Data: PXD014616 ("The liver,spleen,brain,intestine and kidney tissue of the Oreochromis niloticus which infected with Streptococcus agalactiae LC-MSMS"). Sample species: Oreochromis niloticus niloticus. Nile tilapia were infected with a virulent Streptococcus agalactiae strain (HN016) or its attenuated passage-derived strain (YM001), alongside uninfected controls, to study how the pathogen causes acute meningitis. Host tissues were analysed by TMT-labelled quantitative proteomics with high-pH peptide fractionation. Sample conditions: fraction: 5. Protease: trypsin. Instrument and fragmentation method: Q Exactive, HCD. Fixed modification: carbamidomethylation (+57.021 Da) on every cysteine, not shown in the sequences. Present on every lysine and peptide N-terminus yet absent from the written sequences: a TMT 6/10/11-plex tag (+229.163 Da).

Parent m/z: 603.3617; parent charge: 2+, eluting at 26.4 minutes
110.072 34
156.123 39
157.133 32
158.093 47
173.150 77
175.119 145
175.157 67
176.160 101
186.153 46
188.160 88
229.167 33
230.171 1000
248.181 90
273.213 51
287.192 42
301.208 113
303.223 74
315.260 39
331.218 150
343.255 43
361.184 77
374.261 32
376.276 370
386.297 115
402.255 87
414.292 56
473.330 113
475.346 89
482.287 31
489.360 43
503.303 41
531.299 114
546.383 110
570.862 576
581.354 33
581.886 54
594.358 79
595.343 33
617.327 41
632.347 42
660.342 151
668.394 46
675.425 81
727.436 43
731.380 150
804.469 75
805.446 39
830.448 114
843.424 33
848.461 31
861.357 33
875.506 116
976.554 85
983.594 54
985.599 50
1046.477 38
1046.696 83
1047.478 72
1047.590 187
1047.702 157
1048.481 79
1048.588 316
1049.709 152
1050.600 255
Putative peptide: TAEEAVK (confidence 99%)
Formula: C47[13C]8H94N10[15N]2O17
Mass error: +1.6 ppm
Matched intensity: 42%
Bond coverage: 6 of 6
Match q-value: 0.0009
Protein match: Propionyl-CoA carboxylase alpha chain, mitochondrial (PCCA, A0A669CWL2)
Protein positions: 184-190
Measured neutral mass: 1204.709 Da
Residues whose order the peaks leave open: none
Labelled peaks: 376.28 = y1; 475.35 = y2; 546.38 = y3; 675.43 = y4; 804.47 = y5; 875.51 = y6; 331.22 = b1; 402.26 = b2; 531.30 = b3; 660.34 = b4; 731.38 = b5; 830.45 = b6; 303.22 = a1; 374.26 = a2; 503.30 = a3; 632.35 = a4; 594.36 = precursor-H2O 2+; 230.17 = cleaved tag
Probable second peptide in the scan: LGCGPEGER (2+), giving 175.12 = y1; 361.18 = y3; 617.33 = b4; 843.42 = b6; 861.36 = y8